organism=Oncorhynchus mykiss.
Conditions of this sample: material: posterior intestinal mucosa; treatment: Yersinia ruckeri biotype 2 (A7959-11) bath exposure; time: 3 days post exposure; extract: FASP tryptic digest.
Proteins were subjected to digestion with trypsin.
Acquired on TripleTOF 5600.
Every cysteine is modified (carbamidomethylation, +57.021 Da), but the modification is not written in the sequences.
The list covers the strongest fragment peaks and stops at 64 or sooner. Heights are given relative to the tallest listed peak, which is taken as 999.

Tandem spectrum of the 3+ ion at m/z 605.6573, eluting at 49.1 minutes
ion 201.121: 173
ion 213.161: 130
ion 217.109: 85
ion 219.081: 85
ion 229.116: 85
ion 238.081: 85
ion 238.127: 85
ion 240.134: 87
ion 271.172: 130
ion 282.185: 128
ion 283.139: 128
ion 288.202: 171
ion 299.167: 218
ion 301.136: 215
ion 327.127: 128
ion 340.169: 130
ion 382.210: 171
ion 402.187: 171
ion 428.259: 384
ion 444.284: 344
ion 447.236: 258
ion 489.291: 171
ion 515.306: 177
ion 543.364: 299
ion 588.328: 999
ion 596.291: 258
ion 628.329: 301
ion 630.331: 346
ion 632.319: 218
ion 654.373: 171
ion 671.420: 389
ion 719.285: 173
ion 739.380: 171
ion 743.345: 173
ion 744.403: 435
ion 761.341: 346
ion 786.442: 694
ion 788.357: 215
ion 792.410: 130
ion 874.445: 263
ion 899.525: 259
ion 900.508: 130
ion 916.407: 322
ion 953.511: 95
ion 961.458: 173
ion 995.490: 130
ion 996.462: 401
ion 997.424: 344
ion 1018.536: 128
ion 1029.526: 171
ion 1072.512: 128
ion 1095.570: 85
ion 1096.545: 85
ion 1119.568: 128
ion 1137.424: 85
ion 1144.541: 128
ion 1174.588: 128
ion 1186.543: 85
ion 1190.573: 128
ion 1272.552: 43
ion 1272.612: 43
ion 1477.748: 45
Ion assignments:
* 288.202 = y2
* 543.364 = y5
* 671.420 = y6
* 786.442 = y7
* 899.525 = y8
* 628.329 = b6
* 788.357 = b7
* 916.407 = b8
* 1144.541 = b10
* 1272.612 = b11
* 271.172 = y2-17
* 283.139 = b3-18
* 382.210 = b4-18
Shortlist:
1) KGDVVECQIDQVGVIR (fairly high)
Molecular formula: C76H131N23O26S; Precursor error: +7.9 ppm; Matched intensity: 26%; Bonds covered: 7 of 15; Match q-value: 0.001